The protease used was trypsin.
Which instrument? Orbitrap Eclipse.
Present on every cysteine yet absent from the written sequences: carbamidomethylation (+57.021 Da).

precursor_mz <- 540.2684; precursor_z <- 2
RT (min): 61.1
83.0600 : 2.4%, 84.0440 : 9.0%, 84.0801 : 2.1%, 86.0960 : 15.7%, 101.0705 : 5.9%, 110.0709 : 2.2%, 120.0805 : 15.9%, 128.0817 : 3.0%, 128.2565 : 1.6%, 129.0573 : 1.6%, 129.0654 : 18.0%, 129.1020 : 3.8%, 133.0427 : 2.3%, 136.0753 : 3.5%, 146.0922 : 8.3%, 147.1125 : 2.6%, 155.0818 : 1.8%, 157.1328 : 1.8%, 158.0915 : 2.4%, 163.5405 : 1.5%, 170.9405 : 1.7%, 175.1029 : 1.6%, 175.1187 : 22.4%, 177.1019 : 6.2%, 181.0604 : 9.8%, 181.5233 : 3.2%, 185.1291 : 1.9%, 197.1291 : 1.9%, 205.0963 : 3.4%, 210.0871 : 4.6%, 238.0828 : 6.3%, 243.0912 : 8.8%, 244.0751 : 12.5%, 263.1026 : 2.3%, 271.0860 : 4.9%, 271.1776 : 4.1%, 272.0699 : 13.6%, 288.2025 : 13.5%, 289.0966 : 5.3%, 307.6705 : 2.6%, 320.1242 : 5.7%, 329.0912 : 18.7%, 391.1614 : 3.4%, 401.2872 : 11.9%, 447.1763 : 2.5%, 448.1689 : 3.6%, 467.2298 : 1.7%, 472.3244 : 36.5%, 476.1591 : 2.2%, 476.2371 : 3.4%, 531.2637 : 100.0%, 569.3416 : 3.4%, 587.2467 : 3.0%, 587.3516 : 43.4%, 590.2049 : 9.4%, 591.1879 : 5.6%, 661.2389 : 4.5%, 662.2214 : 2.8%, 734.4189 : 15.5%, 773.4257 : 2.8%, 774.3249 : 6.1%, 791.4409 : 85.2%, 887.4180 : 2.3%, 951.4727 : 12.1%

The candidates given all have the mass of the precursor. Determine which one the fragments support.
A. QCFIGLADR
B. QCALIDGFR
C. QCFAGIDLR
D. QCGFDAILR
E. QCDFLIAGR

QCGFDAILR, choice D. How many b and y ions does each candidate match? 5 for A, 5 for B, 6 for C, 10 for D and 5 for E.

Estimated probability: 99%
Assigned peaks: immonium Q-NH3 at 84.0440; immonium L/I at 86.0960; a1+ at 101.0705; immonium F at 120.0805; immonium C(cam) at 133.0427; internal-AI-CO at 157.1328; y1-NH3+ at 158.0915; y1+ at 175.1187; internal-GF-CO at 177.1019; internal-AI at 185.1291; internal-GF at 205.0963; internal-FD at 263.1026; b2-H2O+ at 271.0860; y2-NH3+ at 271.1776; b2-NH3+ at 272.0699; y2+ at 288.2025; b2+ at 289.0966; internal-GFD at 320.1242; b3-NH3+ at 329.0912; internal-GFDA at 391.1614; y3+ at 401.2872; y8-H2O++ at 467.2298; y4+ at 472.3244; b4-NH3+ at 476.1591; y8++ at 476.2371; prec-H2O++ at 531.2637; y5-H2O+ at 569.3416; y5+ at 587.3516; b5-H2O+ at 590.2049; b5-NH3+ at 591.1879; b6-H2O+ at 661.2389; b6-NH3+ at 662.2214; y6+ at 734.4189; y7-H2O+ at 773.4257; b7-H2O+ at 774.3249; y7+ at 791.4409; y8+ at 951.4727